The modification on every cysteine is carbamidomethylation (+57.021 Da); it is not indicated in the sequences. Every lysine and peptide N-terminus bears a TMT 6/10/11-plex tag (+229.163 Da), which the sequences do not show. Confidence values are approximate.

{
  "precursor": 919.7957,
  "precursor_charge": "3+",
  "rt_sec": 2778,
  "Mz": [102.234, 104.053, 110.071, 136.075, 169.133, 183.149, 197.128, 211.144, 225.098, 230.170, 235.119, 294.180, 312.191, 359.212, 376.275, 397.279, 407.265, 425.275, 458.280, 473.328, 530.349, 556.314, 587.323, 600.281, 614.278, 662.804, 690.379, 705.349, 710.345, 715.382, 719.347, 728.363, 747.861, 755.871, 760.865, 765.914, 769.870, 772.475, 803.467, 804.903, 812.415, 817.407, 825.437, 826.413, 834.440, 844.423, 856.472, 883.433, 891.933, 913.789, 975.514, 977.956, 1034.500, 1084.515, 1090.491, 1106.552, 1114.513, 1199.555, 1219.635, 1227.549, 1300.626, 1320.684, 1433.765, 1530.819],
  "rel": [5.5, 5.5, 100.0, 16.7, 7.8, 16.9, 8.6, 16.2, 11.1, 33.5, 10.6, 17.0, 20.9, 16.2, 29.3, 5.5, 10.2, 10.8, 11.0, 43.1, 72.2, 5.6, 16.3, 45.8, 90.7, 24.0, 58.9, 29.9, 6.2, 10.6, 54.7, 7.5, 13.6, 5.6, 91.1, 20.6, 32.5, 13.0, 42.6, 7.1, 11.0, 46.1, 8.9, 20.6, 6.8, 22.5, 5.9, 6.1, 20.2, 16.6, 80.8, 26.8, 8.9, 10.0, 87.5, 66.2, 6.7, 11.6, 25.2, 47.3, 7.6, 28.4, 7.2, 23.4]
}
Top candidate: EVEQEMDHPLTIMGDLCGPK
Posterior probability: 99%
Error: +2.3 ppm
Intensity explained: 86%
Taxon: Oceanidesulfovibrio marinus
Precursor neutral mass: 2756.365 Da
Peak identities: 376.275 = y1 | 473.328 = y2 | 530.349 = y3 | 690.379 = y4 | 803.467 = y5 | 975.514 = y7 | 1106.552 = y8 | 1219.635 = y9 | 1320.684 = y10 | 1433.765 = y11 | 1530.819 = y12 | 765.914 = y12²⁺ | 834.440 = y13²⁺ | 359.212 = b1 | 458.280 = b2 | 587.323 = b3 | 715.382 = b4 | 844.423 = b5 | 1090.491 = b7 | 1227.549 = b8 | 614.278 = b8²⁺ | 662.804 = b9²⁺ | 719.347 = b10²⁺ | 769.870 = b11²⁺ | 826.413 = b12²⁺ | 891.933 = b13²⁺ | 977.956 = b15²⁺ | 1034.500 = b16²⁺ | 1114.513 = b17²⁺ | 825.437 = y13-H2O²⁺ | 710.345 = b10-H2O²⁺ | 760.865 = b11-H2O²⁺ | 817.407 = b12-H2O²⁺ | 1199.555 = a8 | 913.789 = parent-H2O³⁺ | 183.149 = int. PL-CO | 211.144 = int. PL | 235.119 = int. HP | 294.180 = int. PLT-H2O | 312.191 = int. PLT | 425.275 = int. PLTI | 556.314 = int. PLTIM | 104.053 = immonium M | 110.071 = immonium H | 230.170 = intact tag

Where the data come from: The sample was taken from Oceanidesulfovibrio marinus. Sample details: run type: fraction series; strain: CS1; material: cells. For digestion, trypsin was used. How were the spectra acquired? On Q Exactive Plus, using HCD.